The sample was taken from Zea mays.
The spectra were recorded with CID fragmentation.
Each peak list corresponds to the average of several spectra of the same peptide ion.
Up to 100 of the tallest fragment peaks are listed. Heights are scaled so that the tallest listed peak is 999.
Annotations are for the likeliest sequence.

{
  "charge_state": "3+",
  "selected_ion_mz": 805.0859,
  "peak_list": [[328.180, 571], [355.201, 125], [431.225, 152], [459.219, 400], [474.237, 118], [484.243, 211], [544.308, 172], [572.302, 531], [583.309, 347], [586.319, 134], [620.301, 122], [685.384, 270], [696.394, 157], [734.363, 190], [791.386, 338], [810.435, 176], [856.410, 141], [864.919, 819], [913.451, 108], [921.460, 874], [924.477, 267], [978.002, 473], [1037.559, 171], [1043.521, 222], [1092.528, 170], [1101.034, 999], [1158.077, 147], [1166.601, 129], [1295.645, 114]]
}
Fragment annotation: y3 355.201; y4 484.243; y5 583.309; y6 696.394; y7 810.435; y8 924.477; y9 1037.559; y10 1166.601; y11 1295.645; y13++ 734.363; y14++ 791.386; y15++ 864.919; y16++ 921.460; y17++ 978.002; y18++ 1043.521; y19++ 1101.034; b3 328.180; b4 459.219; b5 572.302; b6 685.384; y15-NH3++ 856.410; y19-NH3++ 1092.528; a4 431.225; a5 544.308
Putative IDs:
#1 VIDMLLFNATEELNNIVEHAK, 0.99
Cleavages seen: 16 of 20